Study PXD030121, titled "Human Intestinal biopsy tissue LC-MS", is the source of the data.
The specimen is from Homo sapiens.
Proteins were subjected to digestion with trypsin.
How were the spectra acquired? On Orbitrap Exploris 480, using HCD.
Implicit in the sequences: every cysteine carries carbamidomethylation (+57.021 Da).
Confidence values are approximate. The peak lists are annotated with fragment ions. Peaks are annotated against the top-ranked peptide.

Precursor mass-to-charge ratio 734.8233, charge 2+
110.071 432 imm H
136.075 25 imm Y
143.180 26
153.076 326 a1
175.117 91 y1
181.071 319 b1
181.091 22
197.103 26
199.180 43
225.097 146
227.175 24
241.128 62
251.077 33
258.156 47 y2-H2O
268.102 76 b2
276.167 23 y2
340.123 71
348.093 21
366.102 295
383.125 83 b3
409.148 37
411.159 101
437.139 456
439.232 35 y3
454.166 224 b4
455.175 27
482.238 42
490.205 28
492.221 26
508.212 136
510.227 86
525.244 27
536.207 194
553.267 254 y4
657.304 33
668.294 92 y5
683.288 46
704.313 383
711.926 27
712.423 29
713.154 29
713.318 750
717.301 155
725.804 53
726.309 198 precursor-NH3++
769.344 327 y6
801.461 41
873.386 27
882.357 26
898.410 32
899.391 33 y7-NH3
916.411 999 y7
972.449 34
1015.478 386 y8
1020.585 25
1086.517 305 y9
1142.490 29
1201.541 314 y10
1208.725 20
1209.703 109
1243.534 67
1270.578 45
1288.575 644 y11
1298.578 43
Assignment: [Carbamyl]-HSDAVFTDNYTR
Confidence: probable
Close rivals: none close
Molecular formula: C62H89N19O23
Precursor mass error: -4.0 ppm
Share of listed intensity explained: 57%
Backbone bonds with an ion: 11 of 11
Protein's organism: Homo sapiens
Observed mass: 1467.632 Da